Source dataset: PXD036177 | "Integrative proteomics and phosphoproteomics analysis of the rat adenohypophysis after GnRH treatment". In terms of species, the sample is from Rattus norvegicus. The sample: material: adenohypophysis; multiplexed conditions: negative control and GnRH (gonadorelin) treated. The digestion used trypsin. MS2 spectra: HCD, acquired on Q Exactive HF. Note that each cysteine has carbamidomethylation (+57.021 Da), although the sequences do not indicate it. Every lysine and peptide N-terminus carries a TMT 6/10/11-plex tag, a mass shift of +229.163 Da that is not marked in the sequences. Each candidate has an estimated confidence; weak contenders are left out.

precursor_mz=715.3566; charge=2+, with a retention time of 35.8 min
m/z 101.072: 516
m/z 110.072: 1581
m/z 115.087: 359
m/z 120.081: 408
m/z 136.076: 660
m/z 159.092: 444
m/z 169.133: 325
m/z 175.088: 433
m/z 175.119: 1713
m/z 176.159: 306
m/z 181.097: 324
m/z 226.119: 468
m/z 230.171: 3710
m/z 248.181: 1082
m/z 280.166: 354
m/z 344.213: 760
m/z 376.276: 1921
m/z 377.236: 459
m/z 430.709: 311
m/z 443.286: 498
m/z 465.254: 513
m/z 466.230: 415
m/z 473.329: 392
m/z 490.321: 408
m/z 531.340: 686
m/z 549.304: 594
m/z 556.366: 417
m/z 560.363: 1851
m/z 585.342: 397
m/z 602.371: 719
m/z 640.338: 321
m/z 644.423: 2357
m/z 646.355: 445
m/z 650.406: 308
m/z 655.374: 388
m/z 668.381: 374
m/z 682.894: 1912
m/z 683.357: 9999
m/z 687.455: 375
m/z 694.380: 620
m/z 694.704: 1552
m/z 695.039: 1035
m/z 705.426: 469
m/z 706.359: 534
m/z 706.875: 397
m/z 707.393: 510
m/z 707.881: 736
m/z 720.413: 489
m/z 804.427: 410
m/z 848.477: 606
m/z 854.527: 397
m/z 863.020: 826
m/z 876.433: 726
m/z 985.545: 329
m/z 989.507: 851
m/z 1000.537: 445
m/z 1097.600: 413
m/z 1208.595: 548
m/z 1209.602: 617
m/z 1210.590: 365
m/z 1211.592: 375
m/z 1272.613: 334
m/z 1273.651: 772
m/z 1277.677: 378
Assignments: y1 (175.12); b1 (377.24); b2 (490.32); b4 (720.41); b5 (848.48); precursor-CH4SO 2+ (683.36); precursor-H2O 2+ (706.36); imm. Q (101.07); imm. F (120.08); tag ion (230.17)
Best match: FLTEQM(+15.99)MER
ID confidence: 0.50
Could also be: FLTEQMM(+15.99)ER - 0.40
From protein: Cohesin subunit SA (Stag1, A0A8I6ADB5) | Protein's organism: Rattus norvegicus